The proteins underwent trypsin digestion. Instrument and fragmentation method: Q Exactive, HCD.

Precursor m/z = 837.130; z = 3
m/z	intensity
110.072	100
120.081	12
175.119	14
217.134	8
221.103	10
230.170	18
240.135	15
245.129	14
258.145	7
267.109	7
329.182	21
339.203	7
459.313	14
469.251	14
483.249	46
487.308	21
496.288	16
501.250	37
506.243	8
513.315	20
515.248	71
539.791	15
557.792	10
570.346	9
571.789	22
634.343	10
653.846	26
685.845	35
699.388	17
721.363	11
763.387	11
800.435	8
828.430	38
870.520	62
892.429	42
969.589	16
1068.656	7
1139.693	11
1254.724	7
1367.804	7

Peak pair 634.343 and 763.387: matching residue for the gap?
The peaks are 129.044 apart, matching glutamate (E) with residue mass 129.043.

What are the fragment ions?
110.072  immonium H
120.081  immonium F
175.119  y1
217.134  int PF-28
230.170  tag ion
245.129  int PF
267.109  int EH
339.203  int PLQ
459.313  a3
487.308  b3
496.288  y4-17
506.243  b7-18(2+)
513.315  y4
515.248  b7(2+)
570.346  y10(2+)
571.789  b8(2+)
634.343  b4
685.845  b10(2+)
699.388  b5-64
721.363  b11(2+)
763.387  b5
828.430  b6-64
870.520  y7
892.429  b6
969.589  y8
1068.656  y9
1139.693  y10
1254.724  y11
1367.804  y12

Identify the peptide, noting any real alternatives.
- (+229.16)-SGIM(+15.99)EEHLLDAVVPFLPLQR, firm

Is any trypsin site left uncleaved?
Count: 0.

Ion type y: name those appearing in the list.
y1, y4, y7, y8, y9, y10, y11 and y12.

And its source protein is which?
Torsin-2A (Tor2a, Q8R1J9), residues 246 to 265.